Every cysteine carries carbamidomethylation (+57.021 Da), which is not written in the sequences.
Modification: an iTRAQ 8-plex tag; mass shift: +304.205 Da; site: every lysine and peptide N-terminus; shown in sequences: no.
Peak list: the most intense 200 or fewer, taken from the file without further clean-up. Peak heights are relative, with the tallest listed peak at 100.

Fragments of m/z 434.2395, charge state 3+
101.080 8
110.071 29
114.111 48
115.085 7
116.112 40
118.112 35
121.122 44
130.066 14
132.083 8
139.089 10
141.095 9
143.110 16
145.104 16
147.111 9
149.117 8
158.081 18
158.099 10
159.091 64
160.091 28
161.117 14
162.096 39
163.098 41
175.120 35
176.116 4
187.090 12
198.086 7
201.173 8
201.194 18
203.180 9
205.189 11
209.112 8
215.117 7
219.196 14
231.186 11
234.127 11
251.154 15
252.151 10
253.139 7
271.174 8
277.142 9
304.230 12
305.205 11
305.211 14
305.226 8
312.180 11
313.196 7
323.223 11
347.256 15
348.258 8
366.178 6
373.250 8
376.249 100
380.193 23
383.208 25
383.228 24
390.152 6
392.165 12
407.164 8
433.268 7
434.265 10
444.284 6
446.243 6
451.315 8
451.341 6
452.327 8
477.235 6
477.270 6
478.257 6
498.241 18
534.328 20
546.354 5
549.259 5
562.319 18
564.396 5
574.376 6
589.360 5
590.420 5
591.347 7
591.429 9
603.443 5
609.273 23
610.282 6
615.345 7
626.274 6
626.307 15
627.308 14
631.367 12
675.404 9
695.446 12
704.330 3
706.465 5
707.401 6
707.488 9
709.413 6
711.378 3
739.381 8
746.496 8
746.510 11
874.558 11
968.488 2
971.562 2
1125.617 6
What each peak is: 175.120 (y1), 312.180 (y2), 383.208 (y3), 498.241 (y4), 626.307 (y5), 739.381 (y6), 376.249 (b1), 562.319 (b2), 675.404 (b3), 609.273 (y5-17), 534.328 (a2), 110.071 (H immonium), 159.091 (W immonium), 305.211 (intact tag), 114.111 (reporter ion), 116.112 (reporter ion), 118.112 (reporter ion), 121.122 (reporter ion), 610.282 (y5-17 iso1)
Putative peptide: AWLQDAHR (confidence 99%)
Modified residues: only the fixed ones | Chemical formula: C51[13C]7H89N18[15N]O15 | Monoisotopic mass: 1299.6991 Da | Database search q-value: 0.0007

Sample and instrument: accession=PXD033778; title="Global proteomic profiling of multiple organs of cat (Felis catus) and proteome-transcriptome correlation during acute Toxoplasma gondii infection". Origin (species): Felis catus. Conditions of this sample: time: 7 days post-infection. Protease: trypsin. The experiment used TripleTOF 5600 as its mass spectrometer.